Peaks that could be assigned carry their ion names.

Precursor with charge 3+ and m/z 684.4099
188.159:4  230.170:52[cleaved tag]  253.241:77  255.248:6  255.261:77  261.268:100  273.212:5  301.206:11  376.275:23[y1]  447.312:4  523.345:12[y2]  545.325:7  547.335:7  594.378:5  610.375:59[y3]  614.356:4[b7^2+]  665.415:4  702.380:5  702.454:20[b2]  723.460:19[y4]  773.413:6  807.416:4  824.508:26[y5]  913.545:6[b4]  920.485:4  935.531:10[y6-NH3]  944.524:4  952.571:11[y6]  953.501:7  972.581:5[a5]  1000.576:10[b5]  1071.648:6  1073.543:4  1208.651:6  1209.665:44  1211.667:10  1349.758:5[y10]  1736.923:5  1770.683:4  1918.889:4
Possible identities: {"[TMT6plex]-K[TMT6plex]DPNSVQTISFK[TMT6plex]": "99%"}
Modifications: a TMT 6/10/11-plex tag on the N-terminus, a TMT 6/10/11-plex tag on K1 and a TMT 6/10/11-plex tag on K12 | Calculated mass: 2050.2031 Da | Matched intensity: 39% | Bond coverage: 9 of 11 | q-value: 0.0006 | Measured neutral mass: 2050.208 Da | Order not shown by the fragments: K1-D2, P3-N4

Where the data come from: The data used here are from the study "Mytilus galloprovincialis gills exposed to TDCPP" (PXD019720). Species sampled: Mytilus galloprovincialis. Sample details: run type: fraction series; material: gills; mixed conditions: control, solvent control (acetone) and TDCPP 10 µg/L at 7 and 28 days; extract: high pH reversed-phase peptide fraction; fraction: fraction 7. Proteins were subjected to digestion with trypsin. The mass spectrometer used for acquisition was LTQ Orbitrap Elite.